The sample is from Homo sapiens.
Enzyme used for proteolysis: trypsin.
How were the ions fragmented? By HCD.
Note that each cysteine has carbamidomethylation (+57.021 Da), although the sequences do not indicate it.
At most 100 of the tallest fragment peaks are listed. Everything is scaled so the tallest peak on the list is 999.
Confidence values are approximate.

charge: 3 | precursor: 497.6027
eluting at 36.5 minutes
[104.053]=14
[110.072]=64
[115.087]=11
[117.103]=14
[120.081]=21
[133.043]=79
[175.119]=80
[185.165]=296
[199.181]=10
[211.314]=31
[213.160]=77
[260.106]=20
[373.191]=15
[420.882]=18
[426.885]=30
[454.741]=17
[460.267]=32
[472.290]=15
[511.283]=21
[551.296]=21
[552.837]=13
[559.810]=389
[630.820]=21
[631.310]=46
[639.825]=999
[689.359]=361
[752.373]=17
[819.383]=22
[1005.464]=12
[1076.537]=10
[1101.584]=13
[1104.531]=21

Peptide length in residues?
Number of residues: 11.

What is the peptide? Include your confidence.
IVCPIRYEWVR, 99%

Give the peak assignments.
- y9^2+, 639.825
- y8^2+, 559.810
- y10^2+, 689.359
- a2, 185.165
- y1, 175.119
- Imm-C(cam), 133.043
- b2, 213.160
- y9-NH3^2+, 631.310
- y3, 460.267
- y9^3+, 426.885
- y7^2+, 511.283
- y8-NH3^2+, 551.296
- y9-H2O^2+, 630.820
- internal VC, 260.106
- y6^2+, 454.741
- y5, 752.373
- b3, 373.191
- y8-NH3, 1101.584